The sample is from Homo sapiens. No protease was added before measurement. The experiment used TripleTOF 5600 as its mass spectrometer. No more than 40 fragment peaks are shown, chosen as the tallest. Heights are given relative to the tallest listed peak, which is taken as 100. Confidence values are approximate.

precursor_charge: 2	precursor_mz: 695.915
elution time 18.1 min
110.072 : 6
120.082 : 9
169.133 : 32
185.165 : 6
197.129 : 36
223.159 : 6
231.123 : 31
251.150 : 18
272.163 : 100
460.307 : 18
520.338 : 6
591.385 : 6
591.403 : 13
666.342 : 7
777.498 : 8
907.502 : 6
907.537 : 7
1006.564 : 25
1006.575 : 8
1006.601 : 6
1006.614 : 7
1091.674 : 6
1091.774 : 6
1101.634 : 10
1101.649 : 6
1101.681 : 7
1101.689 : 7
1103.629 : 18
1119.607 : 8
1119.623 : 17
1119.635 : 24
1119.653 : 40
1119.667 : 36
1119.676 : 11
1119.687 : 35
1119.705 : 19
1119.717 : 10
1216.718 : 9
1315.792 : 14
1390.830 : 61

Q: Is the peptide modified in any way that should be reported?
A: None to report.

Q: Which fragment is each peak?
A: 110.07 imm H, 185.17 a2, 272.16 y3, 460.31 b4-H2O, 591.40 b5, 777.50 b7, 1006.56 b9, 1091.67 a10, 1101.63 b10-H2O, 1119.65 b10, 1216.72 b11, 1315.79 b12, 1390.83 parent

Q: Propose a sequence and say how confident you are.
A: VIKHLSVNDLPVG
Assignment confidence: 0.99